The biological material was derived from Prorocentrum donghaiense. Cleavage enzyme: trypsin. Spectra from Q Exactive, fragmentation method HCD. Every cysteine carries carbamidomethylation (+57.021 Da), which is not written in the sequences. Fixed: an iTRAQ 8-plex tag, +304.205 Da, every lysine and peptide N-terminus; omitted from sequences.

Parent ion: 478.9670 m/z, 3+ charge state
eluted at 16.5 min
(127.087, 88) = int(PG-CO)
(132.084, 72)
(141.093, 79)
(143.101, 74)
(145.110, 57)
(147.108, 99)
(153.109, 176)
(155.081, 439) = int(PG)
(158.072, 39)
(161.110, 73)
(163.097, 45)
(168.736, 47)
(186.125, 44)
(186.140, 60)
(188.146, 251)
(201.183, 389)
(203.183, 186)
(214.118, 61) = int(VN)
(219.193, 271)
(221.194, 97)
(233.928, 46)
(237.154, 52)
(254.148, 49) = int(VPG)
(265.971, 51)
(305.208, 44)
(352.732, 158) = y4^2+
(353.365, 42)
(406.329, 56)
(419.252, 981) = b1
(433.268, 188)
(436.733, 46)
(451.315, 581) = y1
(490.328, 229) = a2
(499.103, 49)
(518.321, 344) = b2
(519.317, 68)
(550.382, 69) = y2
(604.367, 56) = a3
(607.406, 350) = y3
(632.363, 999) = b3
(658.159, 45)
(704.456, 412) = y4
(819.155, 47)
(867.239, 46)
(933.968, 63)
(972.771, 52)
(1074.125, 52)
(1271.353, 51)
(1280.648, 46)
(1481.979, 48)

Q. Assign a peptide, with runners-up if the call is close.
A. NVNVPGVK
Conf.: high

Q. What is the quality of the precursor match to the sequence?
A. The error is -1.7 ppm relative to the theoretical m/z of 478.9678.